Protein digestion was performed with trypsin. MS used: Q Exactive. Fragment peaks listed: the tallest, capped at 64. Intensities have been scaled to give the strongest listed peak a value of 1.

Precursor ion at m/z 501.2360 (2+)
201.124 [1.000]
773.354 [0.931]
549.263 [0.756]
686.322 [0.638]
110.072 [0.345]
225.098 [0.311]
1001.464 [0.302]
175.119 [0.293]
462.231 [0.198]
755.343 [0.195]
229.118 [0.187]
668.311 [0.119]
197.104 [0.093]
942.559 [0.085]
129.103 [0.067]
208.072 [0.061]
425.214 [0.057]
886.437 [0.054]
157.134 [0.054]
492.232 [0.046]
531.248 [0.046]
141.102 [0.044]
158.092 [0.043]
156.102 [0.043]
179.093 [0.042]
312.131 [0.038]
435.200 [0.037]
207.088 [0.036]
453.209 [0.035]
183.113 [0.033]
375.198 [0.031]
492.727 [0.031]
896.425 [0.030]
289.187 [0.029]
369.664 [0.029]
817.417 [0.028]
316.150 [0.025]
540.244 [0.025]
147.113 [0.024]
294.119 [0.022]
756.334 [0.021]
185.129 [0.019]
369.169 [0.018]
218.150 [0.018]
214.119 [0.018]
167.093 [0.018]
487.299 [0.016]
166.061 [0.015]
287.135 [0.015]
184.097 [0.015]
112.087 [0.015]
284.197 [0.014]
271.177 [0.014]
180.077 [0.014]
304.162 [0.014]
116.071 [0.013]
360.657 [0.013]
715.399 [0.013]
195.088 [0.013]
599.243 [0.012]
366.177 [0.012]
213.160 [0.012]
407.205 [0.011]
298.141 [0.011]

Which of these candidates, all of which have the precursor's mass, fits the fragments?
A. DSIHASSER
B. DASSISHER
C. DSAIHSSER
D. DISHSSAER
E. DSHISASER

D

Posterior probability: 99%
Identified fragments: 175.12 is y_1+ +R, 304.16 is y_2+ +E, 375.20 is y_3+ +A, 462.23 is y_4+ +S, 549.26 is y_5+ +S, 686.32 is y_6+ +H, 773.35 is y_7+ +S, 886.44 is y_8+ +I, 229.12 is b_2+ +DI, 316.15 is b_3+ +S, 453.21 is b_4+ +H, 540.24 is b_5+ +S, 158.09 is y_1-NH3+, 287.14 is y_2-NH3+, 531.25 is y_5-H2O+, 668.31 is y_6-H2O+, 755.34 is y_7-H2O+, 756.33 is y_7-NH3+, 298.14 is b_3-H2O+, 435.20 is b_4-H2O+, 201.12 is a_2+, 425.21 is a_4+, 492.23 is parent-H2O++, 492.73 is parent-NH3++, 1001.46 is parent+, 197.10 is internal SH-CO, 207.09 is internal SH-H2O, 225.10 is internal SH, 294.12 is internal SHS-H2O, 312.13 is internal SHS, 110.07 is immonium H, 112.09 is immonium R-NH3